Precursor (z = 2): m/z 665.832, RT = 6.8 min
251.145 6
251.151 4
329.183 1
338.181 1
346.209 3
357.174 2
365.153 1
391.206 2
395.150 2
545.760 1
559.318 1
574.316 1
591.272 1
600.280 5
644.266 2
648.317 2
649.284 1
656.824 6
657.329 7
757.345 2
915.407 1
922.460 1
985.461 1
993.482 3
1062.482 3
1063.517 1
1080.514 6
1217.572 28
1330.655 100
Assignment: IHSASSSSLDAQK
Chance of being right: 0.99
Other candidates: -
PTMs: none; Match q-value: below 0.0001; Protein match: Vacuolar membrane-associated protein IML1 (IML1, P47170); Residues: 1538-1550
Peaks accounted for: 251.151 -> b2; 329.183 -> y3-NH3; 338.181 -> b3; 346.209 -> y3; 391.206 -> b4-H2O; 574.316 -> y5; 600.280 -> y12-H2O++; 656.824 -> p-H2O++; 657.329 -> p-H2O++ isotope; 757.345 -> b8; 985.461 -> b10; 993.482 -> y10; 1080.514 -> y11; 1217.572 -> y12; 1330.655 -> p

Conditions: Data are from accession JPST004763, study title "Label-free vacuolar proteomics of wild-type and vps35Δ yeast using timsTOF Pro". Species: Saccharomyces cerevisiae. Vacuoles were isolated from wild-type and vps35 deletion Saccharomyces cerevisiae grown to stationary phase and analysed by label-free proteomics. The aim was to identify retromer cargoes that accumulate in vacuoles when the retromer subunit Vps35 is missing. The sample: strain: BY4741; material: isolated vacuoles; genotype: vps35 deletion; time: stationary phase. The digesting enzyme was trypsin. The mass spectrometer was timsTOF Pro.